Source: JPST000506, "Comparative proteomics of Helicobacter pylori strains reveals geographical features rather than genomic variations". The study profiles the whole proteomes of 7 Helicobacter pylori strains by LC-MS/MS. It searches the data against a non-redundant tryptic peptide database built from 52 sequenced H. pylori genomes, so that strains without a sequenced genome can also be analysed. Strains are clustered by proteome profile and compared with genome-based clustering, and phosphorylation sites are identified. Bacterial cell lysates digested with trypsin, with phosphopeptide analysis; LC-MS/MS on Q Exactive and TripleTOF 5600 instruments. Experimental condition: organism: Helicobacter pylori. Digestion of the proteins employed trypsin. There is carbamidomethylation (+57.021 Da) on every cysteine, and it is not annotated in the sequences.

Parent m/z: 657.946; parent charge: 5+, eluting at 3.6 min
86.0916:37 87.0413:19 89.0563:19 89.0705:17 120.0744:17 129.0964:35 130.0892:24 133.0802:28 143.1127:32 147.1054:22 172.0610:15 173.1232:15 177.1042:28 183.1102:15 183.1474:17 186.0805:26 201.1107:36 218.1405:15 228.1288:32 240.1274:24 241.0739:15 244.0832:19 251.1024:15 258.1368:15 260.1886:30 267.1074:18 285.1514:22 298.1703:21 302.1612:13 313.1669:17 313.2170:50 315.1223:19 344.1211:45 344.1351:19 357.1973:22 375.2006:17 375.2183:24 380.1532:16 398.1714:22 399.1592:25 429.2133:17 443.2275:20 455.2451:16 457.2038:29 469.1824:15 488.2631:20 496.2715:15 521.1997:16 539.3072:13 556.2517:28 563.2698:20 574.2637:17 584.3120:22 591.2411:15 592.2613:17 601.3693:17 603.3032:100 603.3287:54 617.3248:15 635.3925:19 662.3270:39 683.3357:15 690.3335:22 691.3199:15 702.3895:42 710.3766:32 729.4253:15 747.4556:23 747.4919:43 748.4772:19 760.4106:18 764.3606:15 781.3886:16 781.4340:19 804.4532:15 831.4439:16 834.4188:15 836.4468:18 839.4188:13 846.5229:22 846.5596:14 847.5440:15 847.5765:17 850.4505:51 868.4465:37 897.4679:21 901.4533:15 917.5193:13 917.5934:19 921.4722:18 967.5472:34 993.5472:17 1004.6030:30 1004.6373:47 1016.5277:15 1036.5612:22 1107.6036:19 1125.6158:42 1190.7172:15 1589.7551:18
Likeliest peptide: GLGNLFSLVHESQKPISYLSVGQEVPMDLK
Confidence: strong, 90%
Modifications: none
Formula: C148H237N37O45S
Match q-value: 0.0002
From protein: Flagellar biosynthesis protein FlhF (flhF, O25679)
Species: Helicobacter pylori
Ion assignments: y5 603.3287; y6 702.3895; b3 228.1288; a2 143.1127; y2 260.1886; y1-NH3 130.0892; y3 375.2183; b11++ 584.3120; y4-H2O 488.2631; b5 455.2451; y7 831.4439; b13-NH3++ 683.3357; y9 1016.5277; b15++ 804.4532; y5++ 302.1612